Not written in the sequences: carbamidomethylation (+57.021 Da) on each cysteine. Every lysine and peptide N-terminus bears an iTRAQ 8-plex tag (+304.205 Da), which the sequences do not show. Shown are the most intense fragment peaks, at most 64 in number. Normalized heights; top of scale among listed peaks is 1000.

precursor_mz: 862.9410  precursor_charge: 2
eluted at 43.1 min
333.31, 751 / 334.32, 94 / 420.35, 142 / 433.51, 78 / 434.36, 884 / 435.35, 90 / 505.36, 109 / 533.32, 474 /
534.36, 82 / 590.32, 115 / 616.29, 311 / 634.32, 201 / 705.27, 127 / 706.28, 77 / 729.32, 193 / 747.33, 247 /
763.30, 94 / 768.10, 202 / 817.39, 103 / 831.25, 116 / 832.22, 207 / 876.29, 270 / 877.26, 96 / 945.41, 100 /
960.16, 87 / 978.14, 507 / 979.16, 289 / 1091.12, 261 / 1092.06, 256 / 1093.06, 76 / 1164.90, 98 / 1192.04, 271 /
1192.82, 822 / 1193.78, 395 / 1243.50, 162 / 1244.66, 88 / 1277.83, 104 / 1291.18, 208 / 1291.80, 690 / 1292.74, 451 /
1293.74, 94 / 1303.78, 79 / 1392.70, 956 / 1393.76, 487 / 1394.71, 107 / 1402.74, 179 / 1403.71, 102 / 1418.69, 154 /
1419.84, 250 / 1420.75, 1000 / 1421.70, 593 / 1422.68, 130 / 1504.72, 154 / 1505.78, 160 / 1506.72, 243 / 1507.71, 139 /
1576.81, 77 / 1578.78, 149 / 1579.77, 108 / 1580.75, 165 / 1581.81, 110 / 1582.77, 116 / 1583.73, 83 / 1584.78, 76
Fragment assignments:
333.31,y3
434.36,b1
435.35,b1 iso1
505.36,a2
533.32,b2
534.36,b2 iso1
616.29,b3-H2O
634.32,b3
729.32,b4-H2O
747.33,b4
831.25,y7-H2O
876.29,b5
877.26,b5 iso1
978.14,y8
979.16,y8 iso1
1192.82,y10
1193.78,y10 iso1
1277.83,b8
1291.80,y11
1292.74,y11 iso1
1392.70,b9
1393.76,b9 iso1
Call: EVTIECQIDGTR (99%)
Mods: only the fixed ones | Matched intensity: 55% | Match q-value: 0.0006 | Precursor neutral mass: 1723.867 Da

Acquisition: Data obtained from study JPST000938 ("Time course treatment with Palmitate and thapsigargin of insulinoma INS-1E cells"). The sample is from Rattus rattus. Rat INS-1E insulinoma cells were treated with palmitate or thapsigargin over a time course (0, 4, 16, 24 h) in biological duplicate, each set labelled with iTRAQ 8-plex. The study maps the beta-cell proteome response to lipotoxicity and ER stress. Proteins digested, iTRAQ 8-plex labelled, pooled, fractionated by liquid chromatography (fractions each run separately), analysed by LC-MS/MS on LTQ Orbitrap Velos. Conditions of this sample: material: INS-1E insulinoma cells; strain: INS-1E. The proteins underwent trypsin digestion. The fragmentation method was CID, and the measurements were made on LTQ Orbitrap Velos. Fragment tolerance: 0.5 m/z.